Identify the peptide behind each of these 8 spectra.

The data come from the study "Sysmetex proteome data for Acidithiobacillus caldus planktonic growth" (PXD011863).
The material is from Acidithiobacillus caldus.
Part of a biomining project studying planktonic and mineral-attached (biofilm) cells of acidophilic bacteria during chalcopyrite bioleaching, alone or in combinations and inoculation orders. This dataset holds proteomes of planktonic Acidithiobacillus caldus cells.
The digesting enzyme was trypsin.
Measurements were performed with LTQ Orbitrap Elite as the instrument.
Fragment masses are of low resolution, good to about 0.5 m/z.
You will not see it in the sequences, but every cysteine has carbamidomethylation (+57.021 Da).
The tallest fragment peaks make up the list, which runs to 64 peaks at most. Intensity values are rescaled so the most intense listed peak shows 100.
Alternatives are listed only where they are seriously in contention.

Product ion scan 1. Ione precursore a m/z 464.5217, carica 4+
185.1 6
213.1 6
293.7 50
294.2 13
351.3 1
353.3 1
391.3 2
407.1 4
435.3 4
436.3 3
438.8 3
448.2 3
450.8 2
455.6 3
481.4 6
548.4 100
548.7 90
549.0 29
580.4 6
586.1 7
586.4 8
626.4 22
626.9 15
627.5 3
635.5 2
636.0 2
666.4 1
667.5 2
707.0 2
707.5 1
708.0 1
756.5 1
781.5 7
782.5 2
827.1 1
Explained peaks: [(293.7, "y5^2"), (391.3, "y11^3"), (548.4, "y16^3"), (213.1, "b2"), (635.5, "b13^2"), (626.4, "b13-18^2"), (185.1, "a2")]
Best match: VLTEAAVAGKVDDLRGLK (prob. 90%)
Chemical formula: C81H143N23O26 | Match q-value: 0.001

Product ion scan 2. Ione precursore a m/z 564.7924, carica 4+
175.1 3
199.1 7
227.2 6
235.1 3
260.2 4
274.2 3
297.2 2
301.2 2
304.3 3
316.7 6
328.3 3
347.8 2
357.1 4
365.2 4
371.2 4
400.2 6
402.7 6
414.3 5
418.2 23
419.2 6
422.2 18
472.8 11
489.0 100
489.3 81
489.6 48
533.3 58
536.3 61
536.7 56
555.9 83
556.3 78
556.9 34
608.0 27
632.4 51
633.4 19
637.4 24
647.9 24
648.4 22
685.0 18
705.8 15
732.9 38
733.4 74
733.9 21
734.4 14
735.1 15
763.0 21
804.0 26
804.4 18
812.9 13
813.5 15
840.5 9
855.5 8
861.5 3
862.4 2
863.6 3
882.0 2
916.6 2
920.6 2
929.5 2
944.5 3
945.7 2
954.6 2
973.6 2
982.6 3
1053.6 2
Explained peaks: [(418.2, "y4"), (533.3, "y5"), (632.4, "y6"), (316.7, "y6^2"), (804.4, "y8"), (402.7, "y8^2"), (861.5, "y9"), (328.3, "b6^2"), (812.9, "b16^2"), (227.2, "y2-17"), (944.5, "y10-18"), (804.0, "b16-18^2"), (954.6, "b19-18^2"), (536.3, "b5-18 or b16-18^3"), (647.9, "b12^2 or y19^3"), (419.2, "y4 13C"), (633.4, "y6 13C")]
Best match: VSETHTVRGEVVTGTAVDSSPK (prob. 90%)
Chemical formula: C94H158N28O36 | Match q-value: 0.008

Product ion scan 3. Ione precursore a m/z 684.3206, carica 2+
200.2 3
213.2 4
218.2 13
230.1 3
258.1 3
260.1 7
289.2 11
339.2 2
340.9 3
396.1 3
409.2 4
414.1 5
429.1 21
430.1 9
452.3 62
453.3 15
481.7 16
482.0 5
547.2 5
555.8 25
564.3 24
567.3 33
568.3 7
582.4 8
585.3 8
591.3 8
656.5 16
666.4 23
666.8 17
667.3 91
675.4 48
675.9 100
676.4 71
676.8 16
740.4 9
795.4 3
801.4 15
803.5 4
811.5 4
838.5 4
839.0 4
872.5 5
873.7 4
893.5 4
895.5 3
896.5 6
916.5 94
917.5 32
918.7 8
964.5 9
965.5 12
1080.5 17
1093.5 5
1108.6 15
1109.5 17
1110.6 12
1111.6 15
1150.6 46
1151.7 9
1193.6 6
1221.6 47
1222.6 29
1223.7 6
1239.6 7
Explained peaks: [(218.2, "y2"), (289.2, "y3"), (452.3, "y4"), (567.3, "y5"), (838.5, "y7"), (895.5, "y8"), (1110.6, "y10"), (555.8, "y10^2"), (591.3, "y11^2"), (258.1, "b2"), (801.4, "b7"), (916.5, "b8"), (1150.6, "b10"), (1221.6, "b11"), (200.2, "y2-18"), (1093.5, "y10-17"), (230.1, "a2"), (1193.6, "a11"), (675.4, "parent-18^2"), (453.3, "y4 13C"), (568.3, "y5 13C"), (917.5, "b8 13C"), (1151.7, "b10 13C"), (1222.6, "b11 13C")]
Best match: WASQGRDDYAAK (prob. 99%)
Chemical formula: C59H86N18O20 | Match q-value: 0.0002

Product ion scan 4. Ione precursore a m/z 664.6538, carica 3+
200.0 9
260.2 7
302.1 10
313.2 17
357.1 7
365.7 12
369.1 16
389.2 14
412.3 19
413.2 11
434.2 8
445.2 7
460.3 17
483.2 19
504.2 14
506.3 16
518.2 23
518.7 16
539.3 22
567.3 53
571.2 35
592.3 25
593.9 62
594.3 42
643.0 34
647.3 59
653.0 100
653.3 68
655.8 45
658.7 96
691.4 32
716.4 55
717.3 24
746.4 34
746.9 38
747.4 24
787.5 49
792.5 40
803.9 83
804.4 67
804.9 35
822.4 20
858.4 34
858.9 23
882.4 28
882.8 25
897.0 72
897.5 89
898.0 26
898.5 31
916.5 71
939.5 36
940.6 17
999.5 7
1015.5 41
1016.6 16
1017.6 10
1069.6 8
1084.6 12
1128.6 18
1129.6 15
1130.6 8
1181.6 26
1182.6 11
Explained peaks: [(691.4, "y6"), (792.5, "y7"), (939.5, "y8"), (567.3, "y10^2"), (445.2, "y12^3"), (803.9, "y15^2"), (897.0, "y17^2"), (200.0, "b2"), (916.5, "b10"), (369.1, "b4-17"), (483.2, "b5-18"), (518.2, "b11-18^2"), (746.4, "b8 or y14^2"), (940.6, "y8 13C")]
Best match: QAGEDSASLGHFTYLNGPK (prob. 90%)
Chemical formula: C87H130N24O30 | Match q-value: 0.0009

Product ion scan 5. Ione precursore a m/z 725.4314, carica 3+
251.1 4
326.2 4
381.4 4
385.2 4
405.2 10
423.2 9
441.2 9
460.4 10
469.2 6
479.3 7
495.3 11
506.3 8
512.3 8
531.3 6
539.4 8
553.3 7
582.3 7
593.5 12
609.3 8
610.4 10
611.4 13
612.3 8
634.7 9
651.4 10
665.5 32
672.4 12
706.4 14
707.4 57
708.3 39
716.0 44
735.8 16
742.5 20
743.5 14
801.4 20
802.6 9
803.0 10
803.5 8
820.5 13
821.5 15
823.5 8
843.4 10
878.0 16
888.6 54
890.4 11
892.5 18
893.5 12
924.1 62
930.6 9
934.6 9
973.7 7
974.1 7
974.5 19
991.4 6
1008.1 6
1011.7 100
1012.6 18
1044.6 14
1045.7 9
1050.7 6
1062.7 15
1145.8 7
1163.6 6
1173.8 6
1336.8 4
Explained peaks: [(801.4, "y7"), (1011.7, "y9"), (506.3, "y9^2"), (974.5, "y19^2"), (423.2, "b4"), (651.4, "b6"), (821.5, "b8"), (1050.7, "b11"), (1163.6, "b12"), (582.3, "b12^2"), (735.8, "b15^2"), (1336.8, "y13-17"), (405.2, "b4-18"), (1145.8, "b12-18"), (892.5, "b9 or b18^2"), (1012.6, "y9 13C")]
Best match: LLPVVEAVAASIPLPISIDTR (prob. 90%)
Chemical formula: C100H172N24O29 | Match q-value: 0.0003

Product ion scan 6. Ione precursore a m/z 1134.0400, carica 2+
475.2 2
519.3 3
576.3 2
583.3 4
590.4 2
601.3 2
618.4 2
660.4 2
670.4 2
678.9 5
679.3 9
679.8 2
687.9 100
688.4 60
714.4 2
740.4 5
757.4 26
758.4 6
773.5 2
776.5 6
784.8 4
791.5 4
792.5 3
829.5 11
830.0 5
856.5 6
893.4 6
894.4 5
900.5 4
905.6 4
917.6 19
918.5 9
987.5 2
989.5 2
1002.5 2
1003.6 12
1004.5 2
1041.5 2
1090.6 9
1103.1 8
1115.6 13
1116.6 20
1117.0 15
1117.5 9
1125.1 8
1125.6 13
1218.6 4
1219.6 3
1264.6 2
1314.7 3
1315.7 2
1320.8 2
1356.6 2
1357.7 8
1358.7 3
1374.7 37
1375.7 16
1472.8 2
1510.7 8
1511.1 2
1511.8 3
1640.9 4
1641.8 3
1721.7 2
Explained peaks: [(475.2, "y3"), (660.4, "y5"), (757.4, "y6"), (856.5, "y7"), (1003.6, "y8"), (1374.7, "y12"), (687.9, "y12^2"), (829.5, "y15^2"), (1041.5, "y18^2"), (893.4, "b8"), (1264.6, "b12"), (1510.7, "b14"), (1721.7, "b16"), (740.4, "y6-17"), (1357.7, "y12-17"), (1472.8, "y13-17"), (1640.9, "y15-17"), (989.5, "b10-18"), (1090.6, "b11-18"), (679.3, "a6"), (1125.1, "parent-18^2"), (758.4, "y6 13C"), (1004.5, "y8 13C"), (1358.7, "y12-17 13C"), (1375.7, "y12 13C"), (1641.8, "y15-17 13C")]
Best match: NAFYNPADGGTRFVPNAHYR (prob. 90%)
Chemical formula: C102H143N31O29 | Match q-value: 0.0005

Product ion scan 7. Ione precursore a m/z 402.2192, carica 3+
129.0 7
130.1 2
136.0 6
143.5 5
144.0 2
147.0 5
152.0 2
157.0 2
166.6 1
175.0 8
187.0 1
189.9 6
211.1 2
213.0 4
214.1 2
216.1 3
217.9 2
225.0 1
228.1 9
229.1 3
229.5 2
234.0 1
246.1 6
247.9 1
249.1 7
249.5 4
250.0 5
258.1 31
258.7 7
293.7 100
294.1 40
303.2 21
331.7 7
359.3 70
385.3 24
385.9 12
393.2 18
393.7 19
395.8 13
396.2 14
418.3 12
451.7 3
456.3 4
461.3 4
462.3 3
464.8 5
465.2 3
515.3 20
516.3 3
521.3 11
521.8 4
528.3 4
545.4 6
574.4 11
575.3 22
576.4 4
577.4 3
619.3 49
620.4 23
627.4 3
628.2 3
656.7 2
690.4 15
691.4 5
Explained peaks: [(175.0, "y1"), (303.2, "y2"), (418.3, "y3"), (515.3, "y4"), (293.7, "y5^2"), (464.8, "y8^2"), (521.3, "y9^2"), (619.3, "b5"), (690.4, "b6"), (451.7, "b8^2"), (385.3, "b7-18^2"), (249.1, "a2"), (258.1, "y7^3 or y4^2"), (396.2, "parent-18^3"), (516.3, "y4 13C"), (620.4, "b5 13C"), (691.4, "b6 13C")]
Best match: YLRGEAPDKR (prob. 99%)
Chemical formula: C52H85N17O16 | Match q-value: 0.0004

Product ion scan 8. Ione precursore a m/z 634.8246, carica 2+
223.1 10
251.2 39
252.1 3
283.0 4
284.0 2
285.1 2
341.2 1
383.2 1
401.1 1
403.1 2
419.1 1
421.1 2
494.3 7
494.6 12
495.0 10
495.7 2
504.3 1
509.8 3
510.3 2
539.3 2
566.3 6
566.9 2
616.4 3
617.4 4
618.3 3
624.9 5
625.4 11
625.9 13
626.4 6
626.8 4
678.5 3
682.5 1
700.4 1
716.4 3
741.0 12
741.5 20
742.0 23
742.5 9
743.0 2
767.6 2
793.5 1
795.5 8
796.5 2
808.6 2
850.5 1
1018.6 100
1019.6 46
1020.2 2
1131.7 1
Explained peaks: [(678.5, "y6"), (1018.6, "y10"), (509.8, "y10^2"), (566.3, "y11^2"), (251.2, "b2"), (223.1, "a2"), (795.5, "a8"), (625.9, "parent-18^2"), (1019.6, "y10 13C")]
Best match: HLPAGDMTALSR (prob. 99%)
Chemical formula: C53H89N17O17S | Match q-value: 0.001